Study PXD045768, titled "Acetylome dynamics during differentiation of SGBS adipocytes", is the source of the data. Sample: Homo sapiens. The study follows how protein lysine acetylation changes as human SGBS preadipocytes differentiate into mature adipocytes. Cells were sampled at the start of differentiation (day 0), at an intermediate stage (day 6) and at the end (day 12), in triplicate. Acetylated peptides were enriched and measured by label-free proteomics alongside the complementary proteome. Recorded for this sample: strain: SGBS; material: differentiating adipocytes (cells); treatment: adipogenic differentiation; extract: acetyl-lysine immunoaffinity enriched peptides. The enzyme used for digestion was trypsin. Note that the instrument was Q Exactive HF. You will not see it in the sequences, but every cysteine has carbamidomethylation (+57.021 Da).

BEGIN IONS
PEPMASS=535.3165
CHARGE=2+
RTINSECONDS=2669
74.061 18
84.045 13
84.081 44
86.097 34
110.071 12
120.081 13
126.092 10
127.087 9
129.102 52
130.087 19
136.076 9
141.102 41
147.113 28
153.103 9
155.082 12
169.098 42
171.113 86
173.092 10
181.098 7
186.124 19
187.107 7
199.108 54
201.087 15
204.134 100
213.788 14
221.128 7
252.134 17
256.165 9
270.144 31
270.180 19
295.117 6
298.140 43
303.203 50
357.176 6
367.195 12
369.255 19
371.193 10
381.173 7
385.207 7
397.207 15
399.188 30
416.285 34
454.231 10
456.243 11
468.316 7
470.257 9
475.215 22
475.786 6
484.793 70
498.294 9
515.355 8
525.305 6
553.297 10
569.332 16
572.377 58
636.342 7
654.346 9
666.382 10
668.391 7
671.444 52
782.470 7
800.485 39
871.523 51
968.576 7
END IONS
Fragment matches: 147.11 (y(1)), 204.13 (y(2)), 303.20 (y(3)), 416.29 (y(4)), 515.36 (y(5)), 572.38 (y(6)), 671.44 (y(7)), 800.49 (y(8)), 871.52 (y(9)), 968.58 (y(10)), 484.79 (y(10)(2+)), 199.11 (b(2)), 270.14 (b(3)), 399.19 (b(4)), 654.35 (b(7)), 129.10 (y(1)-H2O), 130.09 (y(1)-NH3), 186.12 (y(2)-H2O), 187.11 (y(2)-NH3), 782.47 (y(8)-H2O), 475.79 (y(10)-H2O(2+)), 181.10 (b(2)-H2O), 252.13 (b(3)-H2O), 381.17 (b(4)-H2O), 74.06 (a(1)), 171.11 (a(2)), 371.19 (a(4)), 141.10 (int. PA-CO), 169.10 (int. PA), 173.09 (int. AE-CO), 201.09 (int. AE), 256.17 (int. VGV), 270.18 (int. GVL), 298.14 (int. PAE), 357.18 (int. AEVG), 385.21 (int. EVGV), 397.21 (int. PAEV), 454.23 (int. PAEVG), 553.30 (int. PAEVGV), 84.05 (Imm-E-H2O), 84.08 (Imm-K-NH3), 86.10 (Imm-L/I)
Likeliest peptide: TPAEVGVLVGK
Match probability: 99%
Modifications: none | Elemental formula: C48H84N12O15 | Theoretical neutral mass: 1068.6179 Da | Precursor error: +0.5 ppm | Bond coverage: 10 of 10 | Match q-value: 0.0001 | Protein's organism: Homo sapiens | Neutral mass: 1068.618 Da